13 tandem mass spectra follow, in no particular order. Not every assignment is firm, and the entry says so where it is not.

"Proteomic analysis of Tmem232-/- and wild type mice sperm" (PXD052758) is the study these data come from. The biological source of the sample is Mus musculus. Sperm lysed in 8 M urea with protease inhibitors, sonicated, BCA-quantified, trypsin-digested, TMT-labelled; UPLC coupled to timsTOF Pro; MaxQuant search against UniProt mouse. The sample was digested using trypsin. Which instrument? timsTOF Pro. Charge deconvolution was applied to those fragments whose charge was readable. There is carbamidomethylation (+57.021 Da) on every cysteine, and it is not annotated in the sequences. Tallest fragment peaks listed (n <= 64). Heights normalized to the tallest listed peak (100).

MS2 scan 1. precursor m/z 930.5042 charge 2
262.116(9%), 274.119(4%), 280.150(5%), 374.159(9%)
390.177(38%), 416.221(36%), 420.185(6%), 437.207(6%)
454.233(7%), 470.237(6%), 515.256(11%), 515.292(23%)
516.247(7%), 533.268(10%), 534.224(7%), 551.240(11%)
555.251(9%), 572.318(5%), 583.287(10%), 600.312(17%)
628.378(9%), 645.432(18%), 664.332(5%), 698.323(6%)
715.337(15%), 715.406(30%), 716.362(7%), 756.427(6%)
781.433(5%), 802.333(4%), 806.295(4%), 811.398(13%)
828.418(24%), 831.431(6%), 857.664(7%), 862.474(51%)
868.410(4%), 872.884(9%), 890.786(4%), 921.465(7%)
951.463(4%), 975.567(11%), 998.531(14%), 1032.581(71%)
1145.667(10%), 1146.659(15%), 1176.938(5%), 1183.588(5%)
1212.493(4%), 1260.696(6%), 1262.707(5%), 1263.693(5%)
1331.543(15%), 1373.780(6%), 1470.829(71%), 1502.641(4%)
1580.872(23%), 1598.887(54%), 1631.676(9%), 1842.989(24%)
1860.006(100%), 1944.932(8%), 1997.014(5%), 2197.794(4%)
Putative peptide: FNQPLDLGLFSLVGSPR - secure
Mods: none
Molecular formula: C86H134N22O24
Precursor mass error: -0.2 ppm
Interpreted peaks: parent+ = 1860.006; y10+ = 1032.581; y14+ = 1470.829; y15+ = 1598.887; y8+ = 862.474; b3+ = 390.177; y4+ = 416.221; y7+ = 715.406; b7+ = 828.418; y15-H2O+ = 1580.872; y5+ = 515.292; b5+ = 600.312; b6+ = 715.337; b9+ = 998.531; b7-NH3+ = 811.398; y9+ = 975.567; y11+ = 1145.667; b5-NH3+ = 583.287; y6+ = 628.378; b2+ = 262.116; y12+ = 1260.696; b6-NH3+ = 698.323; y13+ = 1373.780; a5+ = 572.318; b8-NH3+ = 868.410

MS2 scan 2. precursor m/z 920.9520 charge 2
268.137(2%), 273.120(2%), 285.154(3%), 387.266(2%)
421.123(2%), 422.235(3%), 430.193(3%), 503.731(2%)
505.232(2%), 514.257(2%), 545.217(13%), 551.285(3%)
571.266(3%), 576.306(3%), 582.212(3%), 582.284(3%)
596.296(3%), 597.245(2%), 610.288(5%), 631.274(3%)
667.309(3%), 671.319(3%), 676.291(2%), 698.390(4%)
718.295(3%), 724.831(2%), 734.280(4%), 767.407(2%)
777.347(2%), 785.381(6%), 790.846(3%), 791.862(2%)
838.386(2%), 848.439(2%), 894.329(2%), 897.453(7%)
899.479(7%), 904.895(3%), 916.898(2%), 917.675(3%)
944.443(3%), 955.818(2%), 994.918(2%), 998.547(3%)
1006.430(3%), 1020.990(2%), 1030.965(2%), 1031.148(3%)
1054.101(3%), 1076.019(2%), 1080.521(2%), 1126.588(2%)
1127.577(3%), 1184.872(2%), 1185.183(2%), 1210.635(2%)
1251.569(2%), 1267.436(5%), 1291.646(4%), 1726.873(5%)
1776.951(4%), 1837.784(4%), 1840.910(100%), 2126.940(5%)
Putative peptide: DKGEDGLEVLSFEFQK - probable
Mods: none
Molecular formula: C82H125N19O29
Precursor mass error: +0.2 ppm
Interpreted peaks: b5+ = 545.217; y6+ = 785.381; b4+ = 430.193; y4+ = 551.285; y3+ = 422.235; y9+ = 1126.588

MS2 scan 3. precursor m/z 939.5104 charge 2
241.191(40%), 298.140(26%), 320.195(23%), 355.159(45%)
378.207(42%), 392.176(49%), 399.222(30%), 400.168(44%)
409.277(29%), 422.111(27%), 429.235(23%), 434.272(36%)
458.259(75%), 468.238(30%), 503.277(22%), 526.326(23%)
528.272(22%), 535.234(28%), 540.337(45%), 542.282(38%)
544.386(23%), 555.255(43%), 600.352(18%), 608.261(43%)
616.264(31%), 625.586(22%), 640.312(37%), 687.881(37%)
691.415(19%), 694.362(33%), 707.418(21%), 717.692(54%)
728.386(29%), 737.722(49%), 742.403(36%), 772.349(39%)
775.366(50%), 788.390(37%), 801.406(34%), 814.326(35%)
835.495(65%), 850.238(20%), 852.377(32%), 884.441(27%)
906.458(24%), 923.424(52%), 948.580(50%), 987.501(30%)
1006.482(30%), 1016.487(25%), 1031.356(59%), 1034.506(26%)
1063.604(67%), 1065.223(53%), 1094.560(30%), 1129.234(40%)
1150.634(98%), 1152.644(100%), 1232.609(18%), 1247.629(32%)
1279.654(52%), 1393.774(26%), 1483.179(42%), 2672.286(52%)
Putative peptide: SLDGLLESDLEYLALVK - probable
Mods: none
Molecular formula: C85H140N18O29
Precursor mass error: +1.5 ppm
Interpreted peaks: y10+ = 1150.634; y9+ = 1063.604; y7+ = 835.495; y8+ = 948.580; b4-H2O+ = 355.159; y12-H2O++ = 687.881; LDGL internal = 399.222; b7+ = 728.386; b3-H2O+ = 298.140

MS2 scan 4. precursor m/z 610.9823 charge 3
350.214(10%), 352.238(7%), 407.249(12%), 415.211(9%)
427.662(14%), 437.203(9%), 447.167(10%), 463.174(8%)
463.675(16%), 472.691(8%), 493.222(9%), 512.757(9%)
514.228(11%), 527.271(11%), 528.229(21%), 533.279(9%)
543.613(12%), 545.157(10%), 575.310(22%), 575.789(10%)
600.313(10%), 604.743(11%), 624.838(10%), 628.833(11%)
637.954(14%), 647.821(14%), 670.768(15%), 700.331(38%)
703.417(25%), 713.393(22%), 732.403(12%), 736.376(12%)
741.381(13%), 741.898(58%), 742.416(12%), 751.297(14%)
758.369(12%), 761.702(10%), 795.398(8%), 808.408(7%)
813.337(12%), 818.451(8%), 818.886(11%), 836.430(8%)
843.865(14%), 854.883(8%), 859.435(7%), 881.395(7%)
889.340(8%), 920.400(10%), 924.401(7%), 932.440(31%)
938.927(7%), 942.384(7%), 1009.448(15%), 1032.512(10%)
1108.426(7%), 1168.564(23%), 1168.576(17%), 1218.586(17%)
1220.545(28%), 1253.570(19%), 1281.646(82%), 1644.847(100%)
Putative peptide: SVYSILHVGDHTEFVK - probable
Mods: none
Molecular formula: C84H127N21O25
Precursor mass error: -3.3 ppm
Interpreted peaks: y14+ = 1644.847; y11+ = 1281.646; y8+ = 932.440; y10+ = 1168.576; y13++ = 741.381; b10-H2O++ = 527.271; LHV internal = 350.214; y10-H2O++ = 575.789; b4+ = 437.203

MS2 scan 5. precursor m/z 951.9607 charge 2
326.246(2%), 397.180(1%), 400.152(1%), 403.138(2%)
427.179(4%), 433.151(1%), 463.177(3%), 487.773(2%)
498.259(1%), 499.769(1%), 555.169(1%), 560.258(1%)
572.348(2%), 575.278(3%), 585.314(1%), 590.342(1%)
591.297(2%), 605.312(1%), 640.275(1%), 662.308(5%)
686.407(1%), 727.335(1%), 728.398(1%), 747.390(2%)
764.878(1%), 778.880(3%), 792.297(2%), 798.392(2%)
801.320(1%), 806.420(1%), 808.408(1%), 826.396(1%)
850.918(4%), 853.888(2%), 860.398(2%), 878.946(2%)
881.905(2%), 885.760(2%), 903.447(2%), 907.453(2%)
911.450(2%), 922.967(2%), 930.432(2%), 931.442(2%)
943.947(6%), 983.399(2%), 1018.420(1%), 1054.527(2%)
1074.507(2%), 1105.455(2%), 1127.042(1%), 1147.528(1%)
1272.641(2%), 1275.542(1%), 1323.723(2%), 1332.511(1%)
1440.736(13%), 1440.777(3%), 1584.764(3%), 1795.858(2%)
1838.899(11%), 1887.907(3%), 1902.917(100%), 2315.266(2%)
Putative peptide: M[Oxidation]SLDPADLTHDTTGLTAK - uncertain
Interpreted peaks: y14+ = 1440.736; b4+ = 463.177; y12+ = 1272.641; y6-H2O+ = 572.348; y6+ = 590.342; y16-NH3++ = 826.396; y8+ = 806.420

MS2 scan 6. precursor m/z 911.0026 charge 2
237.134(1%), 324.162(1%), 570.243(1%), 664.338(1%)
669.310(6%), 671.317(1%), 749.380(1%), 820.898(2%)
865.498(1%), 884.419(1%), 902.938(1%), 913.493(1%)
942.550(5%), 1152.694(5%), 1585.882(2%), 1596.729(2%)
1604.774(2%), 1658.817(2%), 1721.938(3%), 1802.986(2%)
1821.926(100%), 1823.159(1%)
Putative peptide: VHSCGKPIPACVVLKR - probable
Mods: only the fixed ones
Molecular formula: C79H137N25O20S2
Precursor mass error: -0.4 ppm
Interpreted peaks: b6+ = 669.310; y8+ = 942.550; y10+ = 1152.694; y15+ = 1721.938; b2+ = 237.134; b3+ = 324.162

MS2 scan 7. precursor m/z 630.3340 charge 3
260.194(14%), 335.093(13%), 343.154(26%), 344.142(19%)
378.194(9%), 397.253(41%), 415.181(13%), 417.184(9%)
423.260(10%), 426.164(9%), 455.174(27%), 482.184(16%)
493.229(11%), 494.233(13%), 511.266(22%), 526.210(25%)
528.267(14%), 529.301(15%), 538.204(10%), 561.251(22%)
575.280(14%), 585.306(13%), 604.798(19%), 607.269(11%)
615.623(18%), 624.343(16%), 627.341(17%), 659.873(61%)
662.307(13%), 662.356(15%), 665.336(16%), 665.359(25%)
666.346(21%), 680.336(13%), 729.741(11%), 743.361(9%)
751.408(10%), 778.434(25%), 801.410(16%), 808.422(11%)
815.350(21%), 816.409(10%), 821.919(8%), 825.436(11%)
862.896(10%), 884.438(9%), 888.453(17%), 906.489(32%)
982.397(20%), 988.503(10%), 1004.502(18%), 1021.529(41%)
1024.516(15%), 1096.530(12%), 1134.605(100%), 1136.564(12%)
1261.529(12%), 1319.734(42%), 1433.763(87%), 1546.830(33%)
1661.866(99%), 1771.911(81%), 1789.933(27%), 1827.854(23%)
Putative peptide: VQDLDALIDQIHMHLK - secure
Mods: none
Molecular formula: C83H137N23O25S
Precursor mass error: -4.0 ppm
Interpreted peaks: y9+ = 1134.605; y14+ = 1661.866; y12+ = 1433.763; y15-H2O+ = 1771.911; y11++ = 659.873; y3+ = 397.253; y8+ = 1021.529; y13+ = 1546.830; y7+ = 906.489; y15+ = 1789.933; y6+ = 778.434; y5+ = 665.359; y8++ = 511.266; DLD internal = 344.142; y8-NH3+ = 1004.502; y10++ = 624.343; y2+ = 260.194; DLDA internal = 415.181; DQIH internal = 494.233

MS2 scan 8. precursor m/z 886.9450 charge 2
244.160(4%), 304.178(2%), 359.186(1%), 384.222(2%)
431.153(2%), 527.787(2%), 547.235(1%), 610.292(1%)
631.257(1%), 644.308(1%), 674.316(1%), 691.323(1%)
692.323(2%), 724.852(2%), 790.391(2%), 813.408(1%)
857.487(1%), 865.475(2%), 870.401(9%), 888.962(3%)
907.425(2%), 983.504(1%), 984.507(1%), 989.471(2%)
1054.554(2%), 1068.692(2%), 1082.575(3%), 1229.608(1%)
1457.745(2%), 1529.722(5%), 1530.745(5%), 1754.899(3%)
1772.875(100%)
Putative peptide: RFSFSGSTLVSSSADPK - probable
Mods: none
Molecular formula: C77H121N21O27
Precursor mass error: +0.8 ppm
Interpreted peaks: parent+ = 1772.875; b8+ = 870.401; b15+ = 1529.722; b10+ = 1082.575; b2+ = 304.178; y8+ = 790.391; y3+ = 359.186; b9+ isotope = 984.507; y7+ = 691.323; b9+ = 983.504

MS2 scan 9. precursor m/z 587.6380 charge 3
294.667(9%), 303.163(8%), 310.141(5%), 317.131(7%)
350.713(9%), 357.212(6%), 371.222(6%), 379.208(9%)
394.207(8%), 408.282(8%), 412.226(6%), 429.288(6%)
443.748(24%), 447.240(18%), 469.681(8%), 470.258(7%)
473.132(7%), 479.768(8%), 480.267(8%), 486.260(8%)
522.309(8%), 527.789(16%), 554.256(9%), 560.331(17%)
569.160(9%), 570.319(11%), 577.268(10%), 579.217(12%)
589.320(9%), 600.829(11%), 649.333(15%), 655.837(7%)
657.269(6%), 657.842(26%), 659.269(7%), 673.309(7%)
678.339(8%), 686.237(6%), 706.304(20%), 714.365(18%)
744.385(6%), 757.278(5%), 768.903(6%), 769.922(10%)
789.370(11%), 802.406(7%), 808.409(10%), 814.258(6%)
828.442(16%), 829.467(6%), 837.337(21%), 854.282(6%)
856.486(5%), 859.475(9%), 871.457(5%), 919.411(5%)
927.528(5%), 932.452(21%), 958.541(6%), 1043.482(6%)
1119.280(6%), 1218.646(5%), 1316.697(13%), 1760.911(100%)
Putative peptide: HSLIHLQGAIEDWNK - probable
Mods: none
Molecular formula: C79H121N23O23
Precursor mass error: -4.8 ppm
Interpreted peaks: parent+ = 1760.911; b12++ = 657.842; b8++ = 443.748; y8+ = 932.452; y3+ = 447.240; b12-NH3++ = 649.333; b5-H2O+ = 570.319; b5++ = 294.667; HLQ internal = 379.208; b9-H2O++ = 470.258; y11++ = 655.837; b7+ = 829.467; y13++ = 768.903; y9-NH3+ = 1043.482

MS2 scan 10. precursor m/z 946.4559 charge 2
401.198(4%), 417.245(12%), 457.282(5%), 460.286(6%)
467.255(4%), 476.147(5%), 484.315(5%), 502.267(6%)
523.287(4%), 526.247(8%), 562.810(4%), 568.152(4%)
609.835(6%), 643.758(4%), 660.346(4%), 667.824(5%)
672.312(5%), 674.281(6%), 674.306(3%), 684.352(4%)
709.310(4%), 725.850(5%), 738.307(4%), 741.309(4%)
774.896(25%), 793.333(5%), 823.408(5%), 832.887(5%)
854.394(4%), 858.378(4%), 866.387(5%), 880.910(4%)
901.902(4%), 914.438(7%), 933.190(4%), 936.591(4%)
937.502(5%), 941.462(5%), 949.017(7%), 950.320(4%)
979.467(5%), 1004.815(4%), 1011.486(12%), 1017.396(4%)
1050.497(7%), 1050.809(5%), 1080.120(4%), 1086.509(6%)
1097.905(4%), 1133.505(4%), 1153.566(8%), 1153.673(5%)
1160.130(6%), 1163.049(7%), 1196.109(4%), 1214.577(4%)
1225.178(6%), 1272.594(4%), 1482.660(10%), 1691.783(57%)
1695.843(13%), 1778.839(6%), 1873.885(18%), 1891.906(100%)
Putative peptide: LSPLEACAHSFFDELR - probable
Mods: only the fixed ones
Molecular formula: C84H126N22O26S
Precursor mass error: +2.0 ppm
Interpreted peaks: parent+ = 1891.906; y14+ = 1691.783; y3+ = 417.245; y8+ = 1050.497; b9+ = 979.467; y15-H2O++ = 880.910

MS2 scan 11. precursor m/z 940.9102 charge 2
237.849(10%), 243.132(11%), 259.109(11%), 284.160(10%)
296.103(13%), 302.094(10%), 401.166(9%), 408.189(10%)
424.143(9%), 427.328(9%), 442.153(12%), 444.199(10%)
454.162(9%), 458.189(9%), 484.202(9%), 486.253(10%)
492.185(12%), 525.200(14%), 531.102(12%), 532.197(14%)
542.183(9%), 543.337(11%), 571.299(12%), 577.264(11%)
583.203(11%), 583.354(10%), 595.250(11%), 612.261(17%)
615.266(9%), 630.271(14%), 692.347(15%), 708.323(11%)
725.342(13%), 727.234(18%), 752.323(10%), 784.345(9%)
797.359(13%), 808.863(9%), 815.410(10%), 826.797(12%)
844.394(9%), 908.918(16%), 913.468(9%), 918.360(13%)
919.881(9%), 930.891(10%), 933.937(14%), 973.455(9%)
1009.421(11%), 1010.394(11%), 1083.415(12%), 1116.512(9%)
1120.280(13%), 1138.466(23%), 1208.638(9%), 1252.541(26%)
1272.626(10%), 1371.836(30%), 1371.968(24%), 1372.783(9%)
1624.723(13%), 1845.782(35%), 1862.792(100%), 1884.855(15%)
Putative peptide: QEEATALEEDSTDWEK - probable
Mods: none
Molecular formula: C78H117N19O35
Precursor mass error: +5.3 ppm
Interpreted peaks: y9+ = 1138.466; b6-H2O+ = 612.261; b6+ = 630.271; b7-H2O+ = 725.342; y8+ = 1009.421; y4+ = 577.264; b4+ = 458.189

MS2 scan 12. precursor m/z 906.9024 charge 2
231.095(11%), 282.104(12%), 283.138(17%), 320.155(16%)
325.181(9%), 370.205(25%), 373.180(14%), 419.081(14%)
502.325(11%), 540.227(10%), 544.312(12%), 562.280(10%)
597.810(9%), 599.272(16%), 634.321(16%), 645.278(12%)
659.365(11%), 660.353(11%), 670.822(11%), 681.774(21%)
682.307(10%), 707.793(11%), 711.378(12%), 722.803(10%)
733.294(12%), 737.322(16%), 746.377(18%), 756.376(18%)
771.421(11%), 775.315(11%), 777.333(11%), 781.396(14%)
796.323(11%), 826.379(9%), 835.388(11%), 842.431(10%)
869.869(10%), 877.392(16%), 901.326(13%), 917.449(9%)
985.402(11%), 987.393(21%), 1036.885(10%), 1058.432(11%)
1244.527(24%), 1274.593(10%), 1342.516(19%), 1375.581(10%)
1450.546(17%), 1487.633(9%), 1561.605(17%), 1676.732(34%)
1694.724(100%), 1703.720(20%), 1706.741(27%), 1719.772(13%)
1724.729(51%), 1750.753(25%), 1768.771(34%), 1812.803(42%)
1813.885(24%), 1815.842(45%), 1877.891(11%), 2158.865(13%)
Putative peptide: GLAQAGAWACFDEFNR - probable
Mods: only the fixed ones
Molecular formula: C80H113N23O24S
Precursor mass error: -8.1 ppm
Interpreted peaks: parent+ = 1812.803; b4+ = 370.205; y9+ = 1244.527; y7+ = 987.393; y8+ = 1058.432; y13-H2O++ = 777.333; y15-NH3++ = 869.869

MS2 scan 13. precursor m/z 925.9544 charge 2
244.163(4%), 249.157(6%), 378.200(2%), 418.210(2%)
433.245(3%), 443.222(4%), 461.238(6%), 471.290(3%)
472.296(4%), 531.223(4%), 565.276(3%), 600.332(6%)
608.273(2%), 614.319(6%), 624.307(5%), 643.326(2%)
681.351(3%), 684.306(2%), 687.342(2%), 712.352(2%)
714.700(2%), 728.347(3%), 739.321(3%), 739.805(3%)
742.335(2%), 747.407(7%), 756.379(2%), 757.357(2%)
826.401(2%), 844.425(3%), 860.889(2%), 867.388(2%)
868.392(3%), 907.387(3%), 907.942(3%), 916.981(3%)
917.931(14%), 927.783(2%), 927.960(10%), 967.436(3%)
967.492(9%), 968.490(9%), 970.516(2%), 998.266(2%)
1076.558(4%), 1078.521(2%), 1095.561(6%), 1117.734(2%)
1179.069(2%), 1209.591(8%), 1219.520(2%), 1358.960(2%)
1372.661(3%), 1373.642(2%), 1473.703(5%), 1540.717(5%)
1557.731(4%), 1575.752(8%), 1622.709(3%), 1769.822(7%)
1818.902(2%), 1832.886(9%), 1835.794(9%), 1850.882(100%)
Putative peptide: YLTTYNQGYFENIPK - secure
Mods: none
Molecular formula: C87H123N19O26
Precursor mass error: +3.0 ppm
Interpreted peaks: y8+ isotope = 968.490; y8+ = 967.492; y10+ = 1209.591; y6+ = 747.407; y9+ = 1095.561; b4-H2O+ = 461.238; a2+ = 249.157; y5+ = 600.332; y12+ = 1473.703; b5-H2O+ = 624.307; y2+ = 244.163; y13-NH3+ = 1557.731; y11+ = 1372.661; b6-NH3+ = 739.321; y4+ = 471.290; y14++ = 844.425; y12-H2O++ = 728.347; b7-NH3+ = 867.388; b3+ = 378.200; y9-NH3+ = 1078.521